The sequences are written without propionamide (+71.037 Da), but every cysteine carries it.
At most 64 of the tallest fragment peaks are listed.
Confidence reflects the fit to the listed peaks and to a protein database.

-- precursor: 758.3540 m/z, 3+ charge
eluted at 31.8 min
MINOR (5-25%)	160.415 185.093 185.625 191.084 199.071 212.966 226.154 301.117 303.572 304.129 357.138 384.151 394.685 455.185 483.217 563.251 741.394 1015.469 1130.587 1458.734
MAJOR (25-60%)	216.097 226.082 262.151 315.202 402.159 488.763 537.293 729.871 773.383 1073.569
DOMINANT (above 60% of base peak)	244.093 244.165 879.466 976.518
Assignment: NEGTYYSPSGSGPPPSGSHVAPK, probability 0.99
Mods: none
Monoisotopic mass: 2272.0396 Da
Bonds covered: 11 of 22
Source protein: ferroxidase (CP, A0A3Q1NJB1)
Protein positions: 485-507
Species: Bos taurus
Precursor neutral mass: 2272.040 Da
Order not fixed by the main ion series: N1-E2, P8-S11, P15-V20, P22-K23
Peaks accounted for: 185.093: int SP | 216.097: a2 | 226.082: b2-H2O | 226.154: y2-H2O | 244.093: b2 | 244.165: y2 | 301.117: b3 | 315.202: y3 | 384.151: b4-H2O | 402.159: b4 | 483.217: int PSGSGP | 488.763: y10++ | 537.293: y11++ | 729.871: y16++ | 773.383: y17++ | 879.466: y9 | 976.518: y10 | 1015.469: y21++ | 1073.569: y11 | 1130.587: y12 | 1458.734: y16

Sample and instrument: The biological source of the sample is Bos taurus. Sample conditions: strain: German Holstein; material: kidney cortex and medulla; medium: total mixed ration, 15% crude protein. Peptides were produced with trypsin as the protease. Recorded on Q Exactive HF.